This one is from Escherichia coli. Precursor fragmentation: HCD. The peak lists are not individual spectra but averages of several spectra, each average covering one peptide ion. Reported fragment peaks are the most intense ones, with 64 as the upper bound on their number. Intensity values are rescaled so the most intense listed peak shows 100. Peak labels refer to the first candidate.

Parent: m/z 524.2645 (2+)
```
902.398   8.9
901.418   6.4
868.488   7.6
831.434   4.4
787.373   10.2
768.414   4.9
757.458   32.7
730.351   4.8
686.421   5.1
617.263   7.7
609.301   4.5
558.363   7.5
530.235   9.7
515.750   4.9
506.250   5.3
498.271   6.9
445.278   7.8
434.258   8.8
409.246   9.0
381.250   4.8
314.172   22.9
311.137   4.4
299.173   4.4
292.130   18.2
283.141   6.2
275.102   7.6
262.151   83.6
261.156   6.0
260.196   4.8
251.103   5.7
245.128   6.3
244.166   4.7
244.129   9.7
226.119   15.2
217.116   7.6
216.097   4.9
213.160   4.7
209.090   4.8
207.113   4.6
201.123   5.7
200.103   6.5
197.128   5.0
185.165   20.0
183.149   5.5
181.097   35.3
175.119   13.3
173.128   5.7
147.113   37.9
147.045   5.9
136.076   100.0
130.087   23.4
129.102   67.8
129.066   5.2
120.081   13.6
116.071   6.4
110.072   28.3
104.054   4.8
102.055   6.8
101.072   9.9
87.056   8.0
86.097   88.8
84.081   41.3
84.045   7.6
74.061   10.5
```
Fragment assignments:
ion	m/z
a1+	84.05
immonium K-NH3	84.08
immonium L/I	86.10
immonium N	87.06
immonium F	120.08
y1-H2O+	129.10
y1-NH3+	130.09
y1+	147.11
y2-NH3+	244.13
y2+	261.16
precursor-NH3++	515.75
b4+	530.24
b5+	617.26
b6+	730.35
b7+	787.37
b8+	901.42
Suggested sequence: E[Glu->pyro-Glu]RFDSLGNK
Probability: 0.99
Modifications: cyclisation to pyroglutamate on E1
Elemental formula: C45H70N14O15
Theoretical neutral mass: 1046.5145 Da
Backbone bonds with an ion: 5 of 8
Protein: Queuine tRNA-ribosyltransferase (tgt, P0A847)
Location: 171-179
Taxon: Escherichia coli
Order not shown by the fragments: E1-D4